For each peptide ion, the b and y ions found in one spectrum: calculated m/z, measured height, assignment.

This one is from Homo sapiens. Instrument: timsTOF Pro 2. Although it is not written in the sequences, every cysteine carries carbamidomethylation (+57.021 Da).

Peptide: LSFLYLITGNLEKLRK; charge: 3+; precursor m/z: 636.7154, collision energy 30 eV
348.19/372 = b3+
461.28/220 = b4+
479.30/417 = y8++
529.82/310 = y9++
544.39/210 = y4+
586.36/743 = y10++
624.34/191 = b5+
642.90/669 = y11++
673.44/259 = y5+
724.44/999 = y12++
737.42/226 = b6+
780.98/556 = y13++
786.52/152 = y6+
854.51/908 = y14++
898.03/637 = y15++
900.56/133 = y7+
957.58/171 = y8+
1058.63/81 = y9+
1171.72/294 = y10+

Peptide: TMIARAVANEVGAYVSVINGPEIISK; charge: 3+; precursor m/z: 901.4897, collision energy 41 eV
347.23/486 = y3+
417.22/387 = b4+
460.31/486 = y4+
529.28/779 = b10++
578.81/492 = b11++
578.83/486 = y11++
589.36/999 = y5+
607.32/690 = b12++
628.37/638 = y12++
642.84/445 = b13++
644.35/617 = b6+
686.41/403 = y6+
724.37/565 = b14++
743.42/968 = b7+
743.43/722 = y7+
745.42/471 = y14++
773.91/685 = b15++
773.93/408 = y15++
814.46/361 = b8+
817.42/738 = b16++
823.46/434 = y16++
857.47/439 = y8+
866.96/685 = b17++
923.50/350 = b18++
928.50/534 = b9+
970.56/664 = y9+
980.52/460 = y19++
1009.03/466 = b20++
1057.55/413 = b10+
1057.56/361 = b21++
1069.63/356 = y10+
1156.61/413 = b11+
1156.66/821 = y11+
1178.62/607 = b23++
1213.64/392 = b12+
1235.69/559 = y24++
1255.73/622 = y12+
1284.67/534 = b13+
1418.79/183 = y13+
1447.74/235 = b14+
1489.83/115 = y14+
1546.80/361 = b15+
1546.85/319 = y15+
1633.84/288 = b16+

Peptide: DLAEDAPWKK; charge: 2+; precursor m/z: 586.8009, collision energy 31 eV
229.12/431 = b2+
275.21/355 = y2+
300.16/510 = b3+
429.20/438 = b4+
461.29/279 = y3+
544.22/380 = b5+
558.34/858 = y4+
615.26/373 = b6+
629.38/384 = y5+
712.31/195 = b7+
744.40/720 = y6+
873.45/554 = y7+
944.48/999 = y8+

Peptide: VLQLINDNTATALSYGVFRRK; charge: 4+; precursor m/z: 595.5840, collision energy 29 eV
213.16/154 = b2+
341.22/247 = b3+
381.74/119 = y6++
454.30/210 = b4+
463.27/42 = y7++
506.79/201 = y8++
563.33/469 = y9++
567.39/136 = b5+
598.85/367 = y10++
649.37/999 = y11++
681.43/103 = b6+
684.89/630 = y12++
735.41/271 = y13++
792.44/191 = y14++
796.46/158 = b7+
849.95/108 = y15++
906.97/92 = y16++
910.50/70 = b8+
925.54/31 = y7+
963.51/130 = y17++
1011.55/100 = b9+
1012.57/78 = y8+
1020.06/136 = y18++
1082.58/33 = b10+

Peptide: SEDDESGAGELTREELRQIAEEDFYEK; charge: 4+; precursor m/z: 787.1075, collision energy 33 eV
332.11/870 = b3+
447.14/830 = b4+
576.18/443 = b5+
586.29/185 = y4+
663.21/846 = b6+
791.27/540 = b8+
835.41/999 = y13++
959.40/282 = y7+
1030.44/628 = y8+
1090.42/354 = b11+

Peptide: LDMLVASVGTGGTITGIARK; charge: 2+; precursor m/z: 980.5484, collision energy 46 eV
229.12/999 = b2+
360.16/606 = b3+
374.25/847 = y3+
473.24/655 = b4+
544.36/496 = y5+
572.31/523 = b5+
643.35/165 = b6+
645.40/565 = y6+
730.38/282 = b7+
859.54/372 = y8+
886.47/248 = b9+
916.56/455 = y9+
973.58/193 = y10+
987.52/620 = b10+
1074.63/351 = y11+
1131.65/372 = y12+
1230.72/276 = y13+
1317.75/331 = y14+
1388.79/351 = y15+

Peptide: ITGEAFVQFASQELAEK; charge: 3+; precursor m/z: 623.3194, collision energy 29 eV
347.19/375 = y3+
359.19/205 = y6++
401.20/485 = b4+
460.28/255 = y4+
472.24/409 = b5+
511.76/380 = y9++
589.32/585 = y5+
619.31/445 = b6+
625.32/634 = y11++
717.38/430 = y6+
718.38/614 = b7+
804.41/999 = y7+
827.41/270 = y15++
846.44/360 = b8+
875.45/345 = y8+
877.93/255 = y16++
993.50/350 = b9+
1022.52/604 = y9+
1150.57/285 = y10+
1151.57/240 = b11+
1249.64/180 = y11+

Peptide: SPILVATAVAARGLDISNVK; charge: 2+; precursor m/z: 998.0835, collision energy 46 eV
298.18/816 = b3+
411.26/733 = b4+
447.26/541 = y4+
560.34/999 = y5+
581.37/935 = b6+
682.41/532 = b7+
852.52/559 = b9+
1150.69/101 = b12+
1320.80/641 = b14+
1414.80/816 = y14+
1435.83/211 = b15+
1697.99/183 = y17+

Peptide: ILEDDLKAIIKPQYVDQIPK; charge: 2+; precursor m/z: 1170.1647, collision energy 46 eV
244.17/999 = y2+
485.31/879 = y4+
586.27/327 = b5+
827.45/500 = b7+
898.49/500 = b8+
1011.57/715 = b9+
1087.58/939 = y9+
1328.76/560 = y11+